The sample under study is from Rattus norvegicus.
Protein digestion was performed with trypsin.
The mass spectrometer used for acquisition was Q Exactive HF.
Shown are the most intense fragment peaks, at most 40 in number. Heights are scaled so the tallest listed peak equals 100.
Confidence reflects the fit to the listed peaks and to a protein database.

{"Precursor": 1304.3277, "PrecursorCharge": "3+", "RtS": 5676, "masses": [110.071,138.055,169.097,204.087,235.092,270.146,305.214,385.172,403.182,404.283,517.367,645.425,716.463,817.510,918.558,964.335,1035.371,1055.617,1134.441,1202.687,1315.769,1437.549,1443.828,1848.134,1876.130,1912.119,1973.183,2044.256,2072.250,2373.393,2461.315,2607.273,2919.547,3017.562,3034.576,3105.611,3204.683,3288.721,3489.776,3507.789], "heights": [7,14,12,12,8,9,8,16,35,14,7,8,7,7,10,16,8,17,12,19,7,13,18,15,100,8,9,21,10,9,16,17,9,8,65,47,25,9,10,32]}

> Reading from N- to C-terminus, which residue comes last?
D = aspartate.

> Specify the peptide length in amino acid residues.
Peptide length = 30 residues.

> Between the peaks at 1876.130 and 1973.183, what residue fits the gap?
Gap of 97.053 observed, consistent with residue mass 97.053 for proline (P).

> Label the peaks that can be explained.
- 235.092: y2 +TD
- 403.182: y4 +PA
- 404.283: b1 +(+304.21)-V
- 517.367: b2 +I
- 645.425: b3 +Q
- 716.463: b4 +A
- 817.510: b5 +T
- 918.558: b6 +T
- 1055.617: b7 +H
- 1202.687: b8 +F
- 1315.769: b9 +L
- 1443.828: b10 +Q
- 1876.130: b11 +K(+304.21)
- 1973.183: b12 +P
- 2072.250: b13 +V
- 2373.393: b16 +PGF
- 385.172: y4-H2O
- 3017.562: b21-H2O
- 3288.721: b24-H2O
- 1848.134: a11
- 2044.256: a13
- 169.097: int(PA)
- 270.146: int(PAT)
- 110.071: Imm-H
- 305.214: intact tag

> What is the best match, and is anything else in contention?
1) (+304.21)-VIQATTHFLQK(+304.21)PVPGFEEC(+57.02)EDAVTSDPATD: 99%